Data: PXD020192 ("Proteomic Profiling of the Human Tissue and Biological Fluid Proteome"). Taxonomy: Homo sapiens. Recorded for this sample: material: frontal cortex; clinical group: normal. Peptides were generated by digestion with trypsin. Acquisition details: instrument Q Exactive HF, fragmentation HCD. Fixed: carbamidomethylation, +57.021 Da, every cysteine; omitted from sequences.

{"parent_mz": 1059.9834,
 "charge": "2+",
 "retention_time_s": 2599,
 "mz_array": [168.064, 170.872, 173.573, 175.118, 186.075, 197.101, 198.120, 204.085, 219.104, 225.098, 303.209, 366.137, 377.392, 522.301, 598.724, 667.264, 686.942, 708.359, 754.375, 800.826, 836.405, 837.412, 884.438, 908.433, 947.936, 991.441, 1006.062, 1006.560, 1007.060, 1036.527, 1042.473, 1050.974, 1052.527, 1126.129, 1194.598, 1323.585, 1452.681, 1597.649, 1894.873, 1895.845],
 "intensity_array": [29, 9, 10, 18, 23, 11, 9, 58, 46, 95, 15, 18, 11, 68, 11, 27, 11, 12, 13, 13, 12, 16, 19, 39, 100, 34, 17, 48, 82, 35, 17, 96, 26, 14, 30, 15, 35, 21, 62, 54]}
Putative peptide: HSPTEDEESAKAEADAYIR 0.99
Modifications: none; Elemental formula: C88H135N25O36; Calculated monoisotopic mass: 2117.9502 Da; Precursor error: +1.0 ppm; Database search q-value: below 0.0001; Protein match: Microtubule-associated protein 1B (MAP1B, P46821); Protein's organism: Homo sapiens
Assignments: [(175.118, "y1"), (522.301, "y4"), (708.359, "y6"), (837.412, "y7"), (908.433, "y8"), (1036.527, "y9"), (1194.598, "y11"), (1452.681, "y13"), (1894.873, "y17"), (947.936, "y17^2"), (991.441, "y18^2"), (225.098, "b2"), (667.264, "b6"), (1597.649, "b15"), (197.101, "a2"), (1050.974, "precursor-18^2")]